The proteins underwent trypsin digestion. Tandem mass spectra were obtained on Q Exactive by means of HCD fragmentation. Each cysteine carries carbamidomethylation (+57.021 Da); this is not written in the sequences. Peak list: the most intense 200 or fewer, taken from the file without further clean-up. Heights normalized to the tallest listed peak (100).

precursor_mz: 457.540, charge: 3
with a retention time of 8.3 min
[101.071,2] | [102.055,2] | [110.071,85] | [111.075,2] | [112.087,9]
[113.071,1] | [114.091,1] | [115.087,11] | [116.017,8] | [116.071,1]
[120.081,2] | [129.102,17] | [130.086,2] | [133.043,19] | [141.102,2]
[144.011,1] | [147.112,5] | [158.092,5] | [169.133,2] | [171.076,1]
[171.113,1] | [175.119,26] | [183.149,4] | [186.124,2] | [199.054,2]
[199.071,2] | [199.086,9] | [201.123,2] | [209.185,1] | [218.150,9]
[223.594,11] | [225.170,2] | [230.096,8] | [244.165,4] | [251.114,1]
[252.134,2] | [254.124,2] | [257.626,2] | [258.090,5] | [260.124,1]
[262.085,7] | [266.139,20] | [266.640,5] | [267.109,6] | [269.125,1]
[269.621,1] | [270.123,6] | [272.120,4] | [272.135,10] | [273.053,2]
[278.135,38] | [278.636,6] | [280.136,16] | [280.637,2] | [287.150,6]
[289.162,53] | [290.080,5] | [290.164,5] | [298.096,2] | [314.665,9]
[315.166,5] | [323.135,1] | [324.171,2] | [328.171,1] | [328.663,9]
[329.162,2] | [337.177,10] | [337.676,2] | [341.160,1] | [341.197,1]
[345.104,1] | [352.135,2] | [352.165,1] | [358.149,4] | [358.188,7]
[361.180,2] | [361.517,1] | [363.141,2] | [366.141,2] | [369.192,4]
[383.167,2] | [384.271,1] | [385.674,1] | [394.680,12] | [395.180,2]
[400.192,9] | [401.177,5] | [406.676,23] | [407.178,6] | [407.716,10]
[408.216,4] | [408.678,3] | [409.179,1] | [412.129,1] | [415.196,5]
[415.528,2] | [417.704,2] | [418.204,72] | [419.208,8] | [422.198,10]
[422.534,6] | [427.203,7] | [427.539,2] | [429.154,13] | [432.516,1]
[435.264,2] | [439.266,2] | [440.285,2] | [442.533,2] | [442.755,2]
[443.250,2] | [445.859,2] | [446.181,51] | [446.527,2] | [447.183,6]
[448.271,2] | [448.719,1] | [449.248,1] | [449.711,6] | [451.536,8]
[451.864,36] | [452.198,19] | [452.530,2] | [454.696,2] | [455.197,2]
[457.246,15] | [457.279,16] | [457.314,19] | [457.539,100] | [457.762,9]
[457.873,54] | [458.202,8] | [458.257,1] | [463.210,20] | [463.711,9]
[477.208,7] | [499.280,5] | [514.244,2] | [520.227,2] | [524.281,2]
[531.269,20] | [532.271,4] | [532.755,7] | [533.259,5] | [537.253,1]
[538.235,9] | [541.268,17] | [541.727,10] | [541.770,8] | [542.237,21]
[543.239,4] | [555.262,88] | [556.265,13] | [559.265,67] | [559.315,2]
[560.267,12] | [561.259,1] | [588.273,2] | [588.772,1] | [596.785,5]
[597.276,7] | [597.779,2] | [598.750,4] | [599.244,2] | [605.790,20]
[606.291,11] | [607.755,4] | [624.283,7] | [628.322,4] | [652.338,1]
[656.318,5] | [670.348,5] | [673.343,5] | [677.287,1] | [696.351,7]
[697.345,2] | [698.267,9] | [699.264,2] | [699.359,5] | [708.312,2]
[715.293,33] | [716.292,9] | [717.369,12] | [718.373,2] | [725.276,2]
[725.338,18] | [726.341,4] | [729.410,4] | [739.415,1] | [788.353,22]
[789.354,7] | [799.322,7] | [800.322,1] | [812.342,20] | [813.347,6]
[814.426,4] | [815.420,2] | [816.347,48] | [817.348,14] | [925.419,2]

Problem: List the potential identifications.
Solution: CERLPCHENR
Reliability: very high
Other possibilities: none

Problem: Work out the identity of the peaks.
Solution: {"102.055": "Imm-E", "110.071": "Imm-H", "111.075": "Imm-H isotope", "112.087": "Imm-R-NH3", "133.043": "a1", "158.092": "y1-NH3", "175.119": "y1", "223.594": "b3++", "230.096": "int PC-CO", "258.090": "int PC", "262.085": "a2", "267.109": "int HE", "269.621": "y4-NH3++", "272.135": "y2-NH3", "278.135": "y4++", "278.636": "y4++ isotope", "280.136": "b4++", "280.637": "b4++ isotope", "289.162": "y2", "290.080": "b2", "290.164": "y2 isotope", "298.096": "int CH", "328.663": "b5++", "329.162": "b5++ isotope", "358.149": "y5++", "361.180": "y8+++", "361.517": "y8+++ isotope", "400.192": "y3-H2O", "401.177": "y3-NH3", "406.676": "y6++", "407.178": "y6++ isotope", "408.678": "b6++", "409.179": "b6++ isotope", "418.204": "y3", "419.208": "y3 isotope", "429.154": "b3-NH3", "446.181": "b3", "447.183": "b3 isotope", "451.536": "precursor-H2O+++", "451.864": "precursor-NH3+++", "452.198": "precursor-NH3+++ isotope", "452.530": "precursor-NH3+++ 2nd isotope", "457.539": "precursor+++", "457.873": "precursor+++ isotope", "477.208": "b7++", "531.269": "a4", "532.271": "a4 isotope", "532.755": "y8-NH3++", "533.259": "y8-NH3++ isotope", "537.253": "y4-H2O", "538.235": "y4-NH3", "541.268": "y8++", "541.727": "b8++", "541.770": "y8++ isotope", "542.237": "b4-NH3", "543.239": "b4-NH3 isotope", "555.262": "y4", "556.265": "y4 isotope", "559.265": "b4", "560.267": "b4 isotope", "596.785": "y9-H2O++", "597.276": "y9-NH3++", "597.779": "y9-NH3++ isotope", "598.750": "b9++", "605.790": "y9++", "606.291": "y9++ isotope", "628.322": "a5", "656.318": "b5", "698.267": "y5-NH3", "699.264": "y5-NH3 isotope", "715.293": "y5", "716.292": "y5 isotope", "788.353": "a6", "789.354": "a6 isotope", "799.322": "b6-NH3", "800.322": "b6-NH3 isotope", "812.342": "y6", "813.347": "y6 isotope", "816.347": "b6", "817.348": "b6 isotope"}